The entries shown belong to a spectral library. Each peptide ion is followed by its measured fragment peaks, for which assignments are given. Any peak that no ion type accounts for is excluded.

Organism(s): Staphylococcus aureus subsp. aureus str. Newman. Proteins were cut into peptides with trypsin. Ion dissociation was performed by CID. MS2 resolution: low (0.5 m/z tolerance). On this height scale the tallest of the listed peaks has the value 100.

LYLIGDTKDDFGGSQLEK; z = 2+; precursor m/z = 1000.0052
* m/z: 390.2 Int.: 16 [b3]
* m/z: 499.4 Int.: 12 [y4-H2O]
* m/z: 604.3 Int.: 11 [y5]
* m/z: 661.4 Int.: 11 [y6]
* m/z: 663.2 Int.: 38 [y12^2]
* m/z: 675.5 Int.: 16 [b6]
* m/z: 718.5 Int.: 21 [y7]
* m/z: 749.1 Int.: 39 [y14^2]
* m/z: 862.3 Int.: 100 [y16^2]
* m/z: 865.5 Int.: 62 [y8]
* m/z: 980.6 Int.: 24 [y9]
* m/z: 1019.6 Int.: 13 [b9]
* m/z: 1095.6 Int.: 38 [y10]
* m/z: 1116.6 Int.: 12 [b10-H2O]
* m/z: 1134.7 Int.: 43 [b10]
* m/z: 1223.8 Int.: 18 [y11]
* m/z: 1307.7 Int.: 25 [y12-NH3]
* m/z: 1324.7 Int.: 43 [y12]
* m/z: 1422.8 Int.: 33 [y13-NH3]
* m/z: 1423.7 Int.: 11 [y13-NH3 isotope]
* m/z: 1479.7 Int.: 16 [y14-NH3]
* m/z: 1496.8 Int.: 48 [y14]
* m/z: 1610.9 Int.: 19 [b15]
* m/z: 1611.9 Int.: 18 [b15 isotope]
Est. probability: 99%

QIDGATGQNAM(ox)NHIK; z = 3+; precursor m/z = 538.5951
* m/z: 225.1 Int.: 10 [b2-NH3]
* m/z: 260.2 Int.: 5 [y2]
* m/z: 322.3 Int.: 20 [b7^2]
* m/z: 422.4 Int.: 10 [y7^2]
* m/z: 468.2 Int.: 13 [b5-NH3]
* m/z: 511.4 Int.: 58 [y4]
* m/z: 512.4 Int.: 6 [y4 isotope]
* m/z: 514.8 Int.: 43 [y9^2]
* m/z: 565.4 Int.: 100 [y10^2]
* m/z: 569.3 Int.: 10 [b6-NH3]
* m/z: 600.8 Int.: 18 [y11^2]
* m/z: 629.4 Int.: 33 [y12^2]
* m/z: 658.4 Int.: 10 [y5]
* m/z: 677.8 Int.: 10 [b13^2 or y13-H2O^2]
* m/z: 687.0 Int.: 69 [y13^2]
* m/z: 725.5 Int.: 26 [b14-H2O^2]
* m/z: 843.5 Int.: 9 [y7]
Est. probability: 99%

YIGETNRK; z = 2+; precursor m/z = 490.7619
* m/z: 249.2 Int.: 36 [a2]
* m/z: 277.2 Int.: 10 [b2]
* m/z: 334.3 Int.: 2 [b3]
* m/z: 352.8 Int.: 28 [y6^2]
* m/z: 409.4 Int.: 14 [y7^2]
* m/z: 417.3 Int.: 3 [y3]
* m/z: 463.4 Int.: 3 [b4]
* m/z: 481.8 Int.: 43 [precursor-H2O^2]
* m/z: 518.4 Int.: 12 [y4]
* m/z: 647.4 Int.: 4 [y5]
* m/z: 660.5 Int.: 2 [b6-H2O]
* m/z: 686.6 Int.: 6 [y6-H2O]
* m/z: 704.5 Int.: 100 [y6]
* m/z: 705.5 Int.: 6 [y6 isotope]
* m/z: 834.6 Int.: 2 [b7]
Est. probability: 99%

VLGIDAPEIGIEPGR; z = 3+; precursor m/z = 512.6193
* m/z: 286.2 Int.: 14 [y5^2]
* m/z: 314.7 Int.: 13 [y6^2]
* m/z: 329.2 Int.: 57 [y3]
* m/z: 371.2 Int.: 22 [y7^2]
* m/z: 398.3 Int.: 20 [b8^2]
* m/z: 446.0 Int.: 17 [b9-H2O^2]
* m/z: 454.9 Int.: 27 [b9^2]
* m/z: 458.3 Int.: 100 [y4]
* m/z: 459.4 Int.: 9 [y4 isotope]
* m/z: 483.3 Int.: 40 [b10^2]
* m/z: 484.4 Int.: 69 [y9^2]
* m/z: 571.4 Int.: 45 [y5]
* m/z: 577.4 Int.: 9 [y11^2]
* m/z: 604.5 Int.: 23 [b12^2]
* m/z: 628.4 Int.: 71 [y6]
* m/z: 634.1 Int.: 22 [y12^2]
* m/z: 795.5 Int.: 70 [b8]
* m/z: 965.6 Int.: 59 [b10]
Est. probability: 99%

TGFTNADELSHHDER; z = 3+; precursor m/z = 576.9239
* m/z: 175.1 Int.: 2 [y1]
* m/z: 304.1 Int.: 15 [y2]
* m/z: 306.2 Int.: 4 [b3]
* m/z: 407.3 Int.: 2 [b4]
* m/z: 512.0 Int.: 10 [y8^2]
* m/z: 524.4 Int.: 30 [y13^3]
* m/z: 569.4 Int.: 8 [y9^2]
* m/z: 604.8 Int.: 11 [y10^2]
* m/z: 662.0 Int.: 45 [y11^2]
* m/z: 704.6 Int.: 15 [b13-H2O^2]
* m/z: 712.6 Int.: 100 [y12^2]
* m/z: 786.1 Int.: 55 [y13^2]
* m/z: 814.4 Int.: 12 [y14^2]
* m/z: 949.5 Int.: 8 [b9]
* m/z: 950.6 Int.: 5 [b9 isotope]
Est. probability: 99%